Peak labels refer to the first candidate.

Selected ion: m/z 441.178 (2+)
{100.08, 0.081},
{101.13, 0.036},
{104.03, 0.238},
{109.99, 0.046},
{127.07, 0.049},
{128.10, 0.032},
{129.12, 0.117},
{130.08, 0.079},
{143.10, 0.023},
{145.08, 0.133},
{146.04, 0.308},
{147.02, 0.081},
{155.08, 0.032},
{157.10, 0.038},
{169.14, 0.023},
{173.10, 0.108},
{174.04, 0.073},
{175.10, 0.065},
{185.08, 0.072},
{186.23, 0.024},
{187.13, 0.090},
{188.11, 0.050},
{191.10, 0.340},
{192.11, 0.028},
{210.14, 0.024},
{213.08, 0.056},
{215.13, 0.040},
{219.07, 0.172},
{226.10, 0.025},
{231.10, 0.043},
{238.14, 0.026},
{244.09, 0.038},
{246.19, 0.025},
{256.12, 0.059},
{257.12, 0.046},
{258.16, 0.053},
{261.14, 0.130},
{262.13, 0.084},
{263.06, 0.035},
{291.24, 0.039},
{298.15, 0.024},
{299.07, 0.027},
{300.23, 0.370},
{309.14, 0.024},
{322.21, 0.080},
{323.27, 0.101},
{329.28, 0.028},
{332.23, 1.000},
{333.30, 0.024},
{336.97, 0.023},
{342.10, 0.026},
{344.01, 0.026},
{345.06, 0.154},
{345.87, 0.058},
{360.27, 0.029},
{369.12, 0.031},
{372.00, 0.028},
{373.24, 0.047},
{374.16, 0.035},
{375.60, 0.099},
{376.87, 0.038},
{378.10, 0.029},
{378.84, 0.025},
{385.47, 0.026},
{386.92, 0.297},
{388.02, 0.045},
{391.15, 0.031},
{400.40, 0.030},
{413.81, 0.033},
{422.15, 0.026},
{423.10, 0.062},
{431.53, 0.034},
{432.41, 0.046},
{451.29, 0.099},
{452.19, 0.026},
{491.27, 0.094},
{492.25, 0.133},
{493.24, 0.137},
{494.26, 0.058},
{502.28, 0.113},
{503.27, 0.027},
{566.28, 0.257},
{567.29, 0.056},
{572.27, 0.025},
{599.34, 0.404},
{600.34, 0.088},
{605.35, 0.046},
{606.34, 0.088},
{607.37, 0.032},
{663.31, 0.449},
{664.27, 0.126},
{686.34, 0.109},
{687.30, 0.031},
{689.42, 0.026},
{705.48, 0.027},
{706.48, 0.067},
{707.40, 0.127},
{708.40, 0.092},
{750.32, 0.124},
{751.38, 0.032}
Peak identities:
157.10 y1-H2O
191.10 a2
219.07 b2
298.15 b3-H2O
322.21 y2
332.23 y5^2
375.60 y6^2
451.29 y3
452.19 y3 isotope
566.28 y4
567.29 y4 isotope
663.31 y5
664.27 y5 isotope
707.40 b6
750.32 y6
751.38 y6 isotope
Proposed peptides:
1. MSPDEM[Oxidation]R - firm
Modifications: oxidation on M6
Chemical formula: C33H56N10O14S2
Intensity explained: 34%
Cleavages seen: 6 of 6
Organism: Ruminiclostridium cellulolyticum
Order taken from the database: none

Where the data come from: The sample: organism: Ruminiclostridium cellulolyticum + Desulfovibrio vulgaris + Methanospirillum hungatei + Methanosaeta concilii; strain: H10 + Hildenborough + JF-1 + GP6; material: cells (quad-culture cell pellet); medium: modified VM medium with 10 g/L cellulose. The enzyme used for digestion was trypsin. Setup: LTQ Orbitrap Elite, HCD. Expect fragment mass errors of up to 0.5 m/z.